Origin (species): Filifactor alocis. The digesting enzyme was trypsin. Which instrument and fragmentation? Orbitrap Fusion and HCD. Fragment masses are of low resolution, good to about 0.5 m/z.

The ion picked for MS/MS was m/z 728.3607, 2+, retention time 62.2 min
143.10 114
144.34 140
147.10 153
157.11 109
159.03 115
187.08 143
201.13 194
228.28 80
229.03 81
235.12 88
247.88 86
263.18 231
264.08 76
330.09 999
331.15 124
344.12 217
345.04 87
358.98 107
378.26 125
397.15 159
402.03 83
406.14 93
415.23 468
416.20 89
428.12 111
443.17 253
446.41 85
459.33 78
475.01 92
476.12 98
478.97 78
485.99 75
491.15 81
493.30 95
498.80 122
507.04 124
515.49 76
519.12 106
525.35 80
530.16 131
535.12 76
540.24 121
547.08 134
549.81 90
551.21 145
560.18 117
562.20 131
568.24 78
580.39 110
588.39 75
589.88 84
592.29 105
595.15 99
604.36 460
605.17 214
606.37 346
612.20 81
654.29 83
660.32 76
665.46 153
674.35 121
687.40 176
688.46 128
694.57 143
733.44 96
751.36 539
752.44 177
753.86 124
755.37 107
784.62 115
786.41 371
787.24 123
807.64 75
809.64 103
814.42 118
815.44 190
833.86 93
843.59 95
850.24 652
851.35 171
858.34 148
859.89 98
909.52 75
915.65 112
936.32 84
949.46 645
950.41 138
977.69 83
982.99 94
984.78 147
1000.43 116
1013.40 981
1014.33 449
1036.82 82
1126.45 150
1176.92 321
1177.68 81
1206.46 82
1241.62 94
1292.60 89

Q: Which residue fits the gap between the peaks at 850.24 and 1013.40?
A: A residue mass of 163.06, that of tyrosine (Y), matches the observed gap of 163.16.

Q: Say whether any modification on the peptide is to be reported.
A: Yes, it bears oxidation on M7.

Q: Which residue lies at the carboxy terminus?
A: It is arginine (R).

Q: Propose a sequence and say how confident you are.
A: VDDIYVM[Oxidation]GTSALR - 0.99

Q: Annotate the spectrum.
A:
- y(1)-H2O+, 157.11
- a(2)+, 187.08
- b(3)+, 330.09
- a(4)+, 415.23
- b(4)+, 443.17
- y(4)+, 446.41
- y(5)+, 547.08
- b(5)-H2O+, 588.39
- y(6)+, 604.36
- y(6)+ 13C, 605.17
- b(5)+, 606.37
- y(7)+, 751.36
- y(7)+ 13C, 752.44
- y(8)+, 850.24
- y(8)+ 13C, 851.35
- b(8)+, 909.52
- y(9)+, 1013.40
- y(9)+ 13C, 1014.33
- y(10)+, 1126.45
- y(11)+, 1241.62

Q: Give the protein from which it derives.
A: Ppx/GppA phosphatase family protein (HMPREF0389_00580, D6GSM2), residues 71 to 83.

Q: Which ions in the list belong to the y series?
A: y4, y5, y6, y7, y8, y9, y10 and y11.

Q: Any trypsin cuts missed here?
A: Missed cleavages: none.